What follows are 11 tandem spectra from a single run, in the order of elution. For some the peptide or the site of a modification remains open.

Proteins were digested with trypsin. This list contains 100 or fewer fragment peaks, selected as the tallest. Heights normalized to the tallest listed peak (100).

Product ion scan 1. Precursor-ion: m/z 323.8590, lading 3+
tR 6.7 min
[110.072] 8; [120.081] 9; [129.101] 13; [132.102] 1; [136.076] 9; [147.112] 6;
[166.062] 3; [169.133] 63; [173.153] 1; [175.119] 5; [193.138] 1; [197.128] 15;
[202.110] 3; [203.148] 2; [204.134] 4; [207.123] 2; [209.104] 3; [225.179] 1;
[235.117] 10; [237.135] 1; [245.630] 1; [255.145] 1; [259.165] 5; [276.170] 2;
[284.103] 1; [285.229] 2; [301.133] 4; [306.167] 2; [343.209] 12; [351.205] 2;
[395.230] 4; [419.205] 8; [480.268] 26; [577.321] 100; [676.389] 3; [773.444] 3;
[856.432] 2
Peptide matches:
1. PVPVPHAPR (99%)
Mods: none | Theoretical neutral mass: 968.5556 Da | Intensity explained: 75% | Stretches of unproven order: P1-V2, A7-P8
Marked peaks: 577.321 = y5, 169.133 = a2, 480.268 = y4, 197.128 = b2, 343.209 = y3, 235.117 = int PH, 110.072 = immonium H, 175.119 = y1, 676.389 = y6, 209.104 = int HA, 773.444 = y7, 207.123 = int PH-CO, 276.170 = b3-H2O, 255.145 = y2-NH3

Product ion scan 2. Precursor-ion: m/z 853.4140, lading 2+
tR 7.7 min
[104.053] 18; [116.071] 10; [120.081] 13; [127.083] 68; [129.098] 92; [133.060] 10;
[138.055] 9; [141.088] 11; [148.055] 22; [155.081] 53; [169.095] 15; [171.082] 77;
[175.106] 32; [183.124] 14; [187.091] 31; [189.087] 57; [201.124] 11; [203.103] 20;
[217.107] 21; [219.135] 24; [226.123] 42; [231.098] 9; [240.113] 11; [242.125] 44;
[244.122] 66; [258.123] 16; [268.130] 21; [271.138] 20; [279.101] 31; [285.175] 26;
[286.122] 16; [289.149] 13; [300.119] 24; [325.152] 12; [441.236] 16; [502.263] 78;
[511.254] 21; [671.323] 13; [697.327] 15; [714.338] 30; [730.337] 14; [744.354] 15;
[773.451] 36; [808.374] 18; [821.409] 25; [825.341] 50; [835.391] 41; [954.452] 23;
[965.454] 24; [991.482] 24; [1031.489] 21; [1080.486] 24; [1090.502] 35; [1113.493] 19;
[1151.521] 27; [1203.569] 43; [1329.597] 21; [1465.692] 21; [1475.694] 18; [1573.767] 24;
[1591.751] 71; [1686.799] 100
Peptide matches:
1. IPTEIADNHPDPGSNK via the M+1 peak (99%)
Mods: none | Theoretical neutral mass: 1703.8115 Da | Intensity explained: 19% | Stretches of unproven order: P2-T3, N8-H9, P10-D11, P12-K16
Marked peaks: 502.263 = y5, 1591.751 = y15, 1203.569 = b11, 714.338 = y7, 1151.521 = y11, 965.454 = y9, 1080.486 = y10, 991.482 = b9, 441.236 = b4, 697.327 = y13^2+

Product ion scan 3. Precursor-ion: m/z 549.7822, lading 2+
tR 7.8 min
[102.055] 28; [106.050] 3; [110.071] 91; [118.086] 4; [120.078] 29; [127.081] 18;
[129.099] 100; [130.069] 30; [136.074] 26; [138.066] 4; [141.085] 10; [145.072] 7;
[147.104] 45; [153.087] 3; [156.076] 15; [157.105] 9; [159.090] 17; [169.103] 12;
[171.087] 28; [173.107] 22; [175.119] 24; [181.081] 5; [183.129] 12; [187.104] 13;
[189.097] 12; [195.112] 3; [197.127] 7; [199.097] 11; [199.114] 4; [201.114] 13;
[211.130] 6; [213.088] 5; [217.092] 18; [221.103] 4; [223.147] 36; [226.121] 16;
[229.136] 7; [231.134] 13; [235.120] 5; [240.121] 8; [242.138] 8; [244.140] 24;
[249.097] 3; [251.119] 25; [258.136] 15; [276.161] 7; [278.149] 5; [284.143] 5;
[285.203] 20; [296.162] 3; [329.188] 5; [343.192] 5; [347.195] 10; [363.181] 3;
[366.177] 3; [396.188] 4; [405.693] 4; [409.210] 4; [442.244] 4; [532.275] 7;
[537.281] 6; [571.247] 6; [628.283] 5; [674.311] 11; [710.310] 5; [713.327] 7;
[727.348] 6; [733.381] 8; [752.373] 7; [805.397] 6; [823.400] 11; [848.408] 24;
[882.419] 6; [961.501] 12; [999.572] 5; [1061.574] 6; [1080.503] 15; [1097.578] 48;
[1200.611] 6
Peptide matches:
1. HIN[+0.9840]TWVAEK (50%)
Marked peaks: 110.071 = immonium H, 102.055 = immonium E, 848.408 = y7, 159.090 = immonium W, 961.501 = y8, 823.400 = b7, 347.195 = y3, 733.381 = y6, 752.373 = b6, 276.161 = y2, 805.397 = b7-H2O, 329.188 = y3-H2O, 366.177 = b3

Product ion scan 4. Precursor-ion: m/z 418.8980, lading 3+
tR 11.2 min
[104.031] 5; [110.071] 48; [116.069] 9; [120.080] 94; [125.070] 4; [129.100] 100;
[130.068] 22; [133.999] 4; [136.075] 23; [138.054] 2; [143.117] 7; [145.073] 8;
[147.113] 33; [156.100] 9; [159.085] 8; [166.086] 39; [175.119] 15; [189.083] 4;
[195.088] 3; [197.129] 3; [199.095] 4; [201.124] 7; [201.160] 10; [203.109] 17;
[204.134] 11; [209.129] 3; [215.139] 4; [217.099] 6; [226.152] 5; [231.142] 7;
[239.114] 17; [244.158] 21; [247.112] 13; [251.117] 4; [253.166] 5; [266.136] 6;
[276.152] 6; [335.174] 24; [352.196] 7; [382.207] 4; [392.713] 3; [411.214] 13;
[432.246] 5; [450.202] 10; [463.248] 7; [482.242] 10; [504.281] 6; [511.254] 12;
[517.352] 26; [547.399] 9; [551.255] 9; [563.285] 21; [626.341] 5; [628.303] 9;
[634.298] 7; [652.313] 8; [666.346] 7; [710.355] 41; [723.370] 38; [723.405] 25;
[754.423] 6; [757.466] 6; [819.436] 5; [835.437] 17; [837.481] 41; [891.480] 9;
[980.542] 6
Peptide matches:
1. KNLRNQHSEK via the M+1 peak (70%)
Marked peaks: 129.100 = y1-H2O, 110.071 = immonium H, 147.113 = y1, 130.068 = y2-NH3^2+, 563.285 = y9^2+, 628.303 = y5, 891.480 = b7, 754.423 = b6, 276.152 = y2

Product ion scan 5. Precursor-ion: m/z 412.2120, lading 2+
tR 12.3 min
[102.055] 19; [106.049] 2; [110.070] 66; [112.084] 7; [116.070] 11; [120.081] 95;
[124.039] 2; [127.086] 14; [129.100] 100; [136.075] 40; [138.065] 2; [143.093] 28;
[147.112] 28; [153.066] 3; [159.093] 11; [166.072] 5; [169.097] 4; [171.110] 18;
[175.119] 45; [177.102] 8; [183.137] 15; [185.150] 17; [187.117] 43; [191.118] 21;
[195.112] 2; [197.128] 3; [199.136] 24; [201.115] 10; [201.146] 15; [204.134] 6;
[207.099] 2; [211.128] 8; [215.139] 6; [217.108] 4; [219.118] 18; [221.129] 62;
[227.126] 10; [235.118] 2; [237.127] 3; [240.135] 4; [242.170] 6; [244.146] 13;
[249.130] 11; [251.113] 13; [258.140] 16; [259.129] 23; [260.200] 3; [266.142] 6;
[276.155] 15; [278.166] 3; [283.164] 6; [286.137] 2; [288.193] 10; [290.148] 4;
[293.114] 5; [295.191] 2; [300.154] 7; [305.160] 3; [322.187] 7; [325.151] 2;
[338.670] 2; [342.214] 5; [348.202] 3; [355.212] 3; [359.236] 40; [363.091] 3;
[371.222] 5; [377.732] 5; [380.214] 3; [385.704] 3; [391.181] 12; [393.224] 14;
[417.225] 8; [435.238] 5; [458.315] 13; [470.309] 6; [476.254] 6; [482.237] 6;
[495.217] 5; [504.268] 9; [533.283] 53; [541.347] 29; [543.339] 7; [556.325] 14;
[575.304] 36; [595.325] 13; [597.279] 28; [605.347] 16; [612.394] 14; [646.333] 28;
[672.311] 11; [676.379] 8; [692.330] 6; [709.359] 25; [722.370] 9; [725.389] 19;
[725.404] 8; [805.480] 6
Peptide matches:
1. TFALDEK (95%)
Mods: none | Theoretical neutral mass: 822.4123 Da | Intensity explained: 23% | Stretches of unproven order: none
Marked peaks: 120.081 = immonium F, 221.129 = a2, 575.304 = y5, 147.112 = y1, 259.129 = y2-NH3, 102.055 = immonium E, 258.140 = y2-H2O, 276.155 = y2, 391.181 = y3, 504.268 = y4, 722.370 = y6, 300.154 = int ALD

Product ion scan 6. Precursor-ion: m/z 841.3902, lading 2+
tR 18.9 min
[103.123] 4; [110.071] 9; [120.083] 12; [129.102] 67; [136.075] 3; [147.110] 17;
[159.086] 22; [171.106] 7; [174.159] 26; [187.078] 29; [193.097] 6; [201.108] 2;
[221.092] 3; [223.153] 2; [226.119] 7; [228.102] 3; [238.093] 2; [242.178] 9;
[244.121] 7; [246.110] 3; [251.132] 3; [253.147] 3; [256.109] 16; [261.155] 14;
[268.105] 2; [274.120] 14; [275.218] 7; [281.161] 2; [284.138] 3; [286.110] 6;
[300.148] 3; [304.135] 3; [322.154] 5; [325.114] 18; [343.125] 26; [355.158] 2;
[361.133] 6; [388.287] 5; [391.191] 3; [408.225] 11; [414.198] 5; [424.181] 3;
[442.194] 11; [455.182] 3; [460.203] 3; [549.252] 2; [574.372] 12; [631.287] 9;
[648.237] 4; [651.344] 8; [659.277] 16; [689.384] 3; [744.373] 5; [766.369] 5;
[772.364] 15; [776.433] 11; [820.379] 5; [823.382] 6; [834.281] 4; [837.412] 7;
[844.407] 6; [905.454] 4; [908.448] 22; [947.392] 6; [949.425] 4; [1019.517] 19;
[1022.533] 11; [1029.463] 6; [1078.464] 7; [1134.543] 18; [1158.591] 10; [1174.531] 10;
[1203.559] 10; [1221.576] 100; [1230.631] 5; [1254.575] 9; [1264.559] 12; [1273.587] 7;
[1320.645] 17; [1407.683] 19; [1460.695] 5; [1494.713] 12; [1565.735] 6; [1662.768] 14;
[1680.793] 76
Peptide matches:
1. DASSVSDNESDWLKK via the M+1 peak (99%)
Mods: none | Theoretical neutral mass: 1679.7639 Da | Intensity explained: 38% | Stretches of unproven order: N8-E9, S10-D11, L13-K14
Marked peaks: 1221.576 = y10, 129.102 = y1-H2O, 343.125 = b4-H2O, 1407.683 = y12, 1019.517 = y8, 1134.543 = y9, 1320.645 = y11, 147.110 = y1, 574.372 = y4, 1494.713 = y13, 442.194 = b5-H2O, 776.433 = y6, 1203.559 = y10-H2O, 361.133 = b4, 1565.735 = y14, 388.287 = y3, 460.203 = b5, 246.110 = a3

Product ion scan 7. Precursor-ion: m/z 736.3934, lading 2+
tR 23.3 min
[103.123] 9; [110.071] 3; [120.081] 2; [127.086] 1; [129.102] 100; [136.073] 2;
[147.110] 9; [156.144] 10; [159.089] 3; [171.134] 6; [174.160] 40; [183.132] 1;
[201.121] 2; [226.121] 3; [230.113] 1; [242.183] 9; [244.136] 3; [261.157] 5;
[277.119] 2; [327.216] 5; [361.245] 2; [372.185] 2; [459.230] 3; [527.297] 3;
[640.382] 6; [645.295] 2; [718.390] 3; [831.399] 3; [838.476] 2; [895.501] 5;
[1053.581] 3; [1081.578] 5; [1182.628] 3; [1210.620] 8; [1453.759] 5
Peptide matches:
1. RLAGELPTGWENK via the M+1 peak (99%)
Mods: none | Theoretical neutral mass: 1469.7627 Da | Intensity explained: 58% | Stretches of unproven order: R1-E5, P7-T8
Marked peaks: 129.102 = y1-H2O, 147.110 = y1, 1210.620 = b11, 640.382 = b6, 895.501 = b9, 261.157 = y2, 1081.578 = b10, 1053.581 = a10, 1182.628 = a11, 159.089 = immonium W, 831.399 = y7, 527.297 = b5, 838.476 = b8, 372.185 = y3-H2O

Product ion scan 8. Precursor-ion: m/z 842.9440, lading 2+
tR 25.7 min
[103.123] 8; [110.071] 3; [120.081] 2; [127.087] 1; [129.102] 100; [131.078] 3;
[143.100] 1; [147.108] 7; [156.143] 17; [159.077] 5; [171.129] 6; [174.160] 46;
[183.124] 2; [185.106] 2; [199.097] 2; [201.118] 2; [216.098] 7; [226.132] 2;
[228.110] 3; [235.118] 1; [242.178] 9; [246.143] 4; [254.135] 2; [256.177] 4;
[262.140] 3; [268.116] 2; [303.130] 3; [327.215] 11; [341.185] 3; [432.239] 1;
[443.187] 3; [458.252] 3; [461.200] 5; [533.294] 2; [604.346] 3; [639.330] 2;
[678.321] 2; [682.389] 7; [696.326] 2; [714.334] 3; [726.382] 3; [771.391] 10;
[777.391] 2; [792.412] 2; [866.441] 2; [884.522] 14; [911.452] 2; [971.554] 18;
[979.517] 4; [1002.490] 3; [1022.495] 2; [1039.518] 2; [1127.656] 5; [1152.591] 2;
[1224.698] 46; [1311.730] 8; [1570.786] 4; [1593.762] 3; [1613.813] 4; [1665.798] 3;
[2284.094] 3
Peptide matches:
1. IPSSFLQNDPHITSK via the M+1 peak (75%)
Marked peaks: 129.102 = y1-H2O, 682.389 = y6, 1570.786 = y14, 1002.490 = b9, 110.071 = immonium H, 1152.591 = y10, 777.391 = y14-NH3^2+, 1022.495 = y9-NH3, 911.452 = y8, 120.081 = immonium F, 1039.518 = y9

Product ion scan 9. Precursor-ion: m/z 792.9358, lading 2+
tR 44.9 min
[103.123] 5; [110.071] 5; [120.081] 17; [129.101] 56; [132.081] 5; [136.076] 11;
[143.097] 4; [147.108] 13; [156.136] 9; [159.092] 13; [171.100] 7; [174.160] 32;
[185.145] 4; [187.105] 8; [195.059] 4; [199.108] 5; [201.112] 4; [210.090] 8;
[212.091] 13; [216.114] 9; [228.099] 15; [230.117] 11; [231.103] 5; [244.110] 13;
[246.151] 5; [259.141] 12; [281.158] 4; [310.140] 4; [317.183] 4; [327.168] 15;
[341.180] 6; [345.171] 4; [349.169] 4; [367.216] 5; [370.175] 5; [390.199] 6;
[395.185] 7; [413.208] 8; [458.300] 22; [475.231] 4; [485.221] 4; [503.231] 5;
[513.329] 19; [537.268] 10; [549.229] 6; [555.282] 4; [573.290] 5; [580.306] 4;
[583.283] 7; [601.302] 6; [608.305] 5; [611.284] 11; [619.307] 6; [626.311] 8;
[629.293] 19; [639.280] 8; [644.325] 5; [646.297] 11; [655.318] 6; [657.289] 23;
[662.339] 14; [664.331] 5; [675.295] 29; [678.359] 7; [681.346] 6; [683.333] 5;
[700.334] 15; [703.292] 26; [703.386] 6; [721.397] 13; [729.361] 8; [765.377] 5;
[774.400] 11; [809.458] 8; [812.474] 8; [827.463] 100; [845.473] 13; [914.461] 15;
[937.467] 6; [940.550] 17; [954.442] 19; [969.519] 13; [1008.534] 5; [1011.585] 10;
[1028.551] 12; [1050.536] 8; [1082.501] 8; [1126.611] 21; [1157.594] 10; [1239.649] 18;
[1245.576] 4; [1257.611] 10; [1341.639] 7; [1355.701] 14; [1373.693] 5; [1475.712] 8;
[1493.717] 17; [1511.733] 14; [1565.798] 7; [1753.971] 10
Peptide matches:
1. ASSVLDALPGNTPLTK via the M+1 peak (90%)
Mods: none | Theoretical neutral mass: 1582.8566 Da | Intensity explained: 27% | Stretches of unproven order: A1-L5, P9-T12, P13-K16
Marked peaks: 827.463 = y8, 129.101 = y1-H2O, 458.300 = y4, 1126.611 = y11, 940.550 = y9, 228.099 = b3-H2O, 327.168 = b4-H2O, 1011.585 = y10, 809.458 = y8-H2O, 626.311 = b7-H2O, 644.325 = b7, 370.175 = int PGNT, 573.290 = b6, 555.282 = b6-H2O, 580.306 = int PGNTPL

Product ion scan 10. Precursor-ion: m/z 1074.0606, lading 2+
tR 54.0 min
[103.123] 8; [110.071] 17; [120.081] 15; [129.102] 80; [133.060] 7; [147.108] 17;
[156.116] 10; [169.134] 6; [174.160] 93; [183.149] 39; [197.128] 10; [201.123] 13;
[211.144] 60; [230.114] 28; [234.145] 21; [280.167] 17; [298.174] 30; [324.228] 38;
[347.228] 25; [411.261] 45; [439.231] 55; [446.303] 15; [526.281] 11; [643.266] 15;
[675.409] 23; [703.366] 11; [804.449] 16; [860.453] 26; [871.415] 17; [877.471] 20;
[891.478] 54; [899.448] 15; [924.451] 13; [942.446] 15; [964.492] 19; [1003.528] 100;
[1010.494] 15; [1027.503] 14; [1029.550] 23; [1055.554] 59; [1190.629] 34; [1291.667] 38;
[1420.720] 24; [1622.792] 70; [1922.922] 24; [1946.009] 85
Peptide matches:
1. ISPLLSDETDALSETQVLSK via the M+1 peak (99%)
Mods: none | Theoretical neutral mass: 2145.1053 Da | Intensity explained: 47% | Stretches of unproven order: I1-S2, S6-D7, D10-L12, T15-Q16, S19-K20
Marked peaks: 1946.009 = y18, 129.102 = y1-H2O, 1622.792 = y15, 891.478 = y8, 411.261 = b4, 324.228 = int PLL, 1291.667 = y12, 1190.629 = y11, 298.174 = b3, 347.228 = y3, 1420.720 = y13, 675.409 = y6, 234.145 = y2, 964.492 = y18-H2O^2+, 280.167 = b3-H2O, 804.449 = y7, 446.303 = y4, 201.123 = b2

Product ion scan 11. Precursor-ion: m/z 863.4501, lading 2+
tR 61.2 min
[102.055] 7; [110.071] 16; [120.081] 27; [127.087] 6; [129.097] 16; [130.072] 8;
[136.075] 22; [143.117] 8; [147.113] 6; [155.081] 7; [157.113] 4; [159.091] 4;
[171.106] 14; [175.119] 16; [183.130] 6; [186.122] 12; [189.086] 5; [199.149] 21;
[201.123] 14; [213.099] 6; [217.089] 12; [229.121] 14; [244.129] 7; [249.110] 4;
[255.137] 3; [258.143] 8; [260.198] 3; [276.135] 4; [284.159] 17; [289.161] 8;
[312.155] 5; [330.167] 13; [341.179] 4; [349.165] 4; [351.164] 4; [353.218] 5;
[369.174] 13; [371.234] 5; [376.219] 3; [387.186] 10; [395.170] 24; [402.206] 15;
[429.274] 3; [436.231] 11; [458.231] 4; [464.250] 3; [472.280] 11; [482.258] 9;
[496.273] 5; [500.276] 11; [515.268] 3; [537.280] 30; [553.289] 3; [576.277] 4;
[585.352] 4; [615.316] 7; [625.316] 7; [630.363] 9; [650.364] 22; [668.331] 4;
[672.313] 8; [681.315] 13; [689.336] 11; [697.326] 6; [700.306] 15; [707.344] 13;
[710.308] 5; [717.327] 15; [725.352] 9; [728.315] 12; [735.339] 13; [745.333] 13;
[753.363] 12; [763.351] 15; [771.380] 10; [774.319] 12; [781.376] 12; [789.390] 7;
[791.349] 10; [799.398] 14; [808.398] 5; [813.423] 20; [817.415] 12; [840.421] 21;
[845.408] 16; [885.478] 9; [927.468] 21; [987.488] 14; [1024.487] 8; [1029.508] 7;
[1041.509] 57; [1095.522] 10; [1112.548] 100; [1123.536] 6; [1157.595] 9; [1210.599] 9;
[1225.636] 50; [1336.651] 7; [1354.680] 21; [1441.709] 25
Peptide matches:
1. LGLSELANNYLTFNR via the M+1 peak (99%)
Mods: none | Theoretical neutral mass: 1723.8893 Da | Intensity explained: 46% | Stretches of unproven order: L1-L3
Marked peaks: 1112.548 = y9, 1041.509 = y8, 1225.636 = y10, 537.280 = y4, 120.081 = immonium F, 1441.709 = y12, 650.364 = y5, 136.075 = immonium Y, 1354.680 = y11, 927.468 = y7, 813.423 = y6, 175.119 = y1, 201.123 = int LS, 330.167 = int LSE, 436.231 = y3, 472.280 = a5, 500.276 = b5, 1095.522 = y9-NH3, 387.186 = int GLSE, 482.258 = b5-H2O, 258.143 = int GLS, 143.117 = a2, 1024.487 = y8-NH3, 289.161 = y2, 102.055 = immonium E, 1336.651 = y11-H2O, 312.155 = int LSE-H2O, 353.218 = b4-H2O, 371.234 = b4